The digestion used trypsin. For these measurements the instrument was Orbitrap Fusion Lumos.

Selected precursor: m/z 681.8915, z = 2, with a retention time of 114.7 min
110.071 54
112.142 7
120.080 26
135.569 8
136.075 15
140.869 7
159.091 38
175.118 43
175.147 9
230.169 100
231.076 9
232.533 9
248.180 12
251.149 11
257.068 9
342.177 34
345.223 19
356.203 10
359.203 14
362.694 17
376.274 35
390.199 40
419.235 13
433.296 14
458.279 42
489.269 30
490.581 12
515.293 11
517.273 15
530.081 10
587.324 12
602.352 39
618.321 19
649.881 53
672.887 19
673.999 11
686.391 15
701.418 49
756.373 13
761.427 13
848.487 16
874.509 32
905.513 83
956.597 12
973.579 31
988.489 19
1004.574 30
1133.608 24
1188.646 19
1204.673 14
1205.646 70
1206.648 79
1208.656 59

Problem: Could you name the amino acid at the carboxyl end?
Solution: Arginine (R).

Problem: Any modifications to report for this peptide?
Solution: Yes. Modification entry: a TMT 6/10/11-plex tag on the N-terminus and carbamidomethylation on C1.

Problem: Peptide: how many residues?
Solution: The peptide has 10 residues.

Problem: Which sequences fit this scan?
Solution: (+229.16)-C(+57.02)VLVFGVPSR (0.99)

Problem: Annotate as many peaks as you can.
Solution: 175.12 y1, 359.20 y3, 515.29 y5, 761.43 y7, 874.51 y8, 973.58 y9, 390.20 b1, 489.27 b2, 602.35 b3, 701.42 b4, 848.49 b5, 905.51 b6, 1004.57 b7, 342.18 y3-NH3, 672.89 precursor-H2O(2+), 120.08 Imm-F, 230.17 whole tag

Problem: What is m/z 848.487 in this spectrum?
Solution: At m/z 848.487: b5, corresponding to the first 5 residues (CVLVF), charge 1+.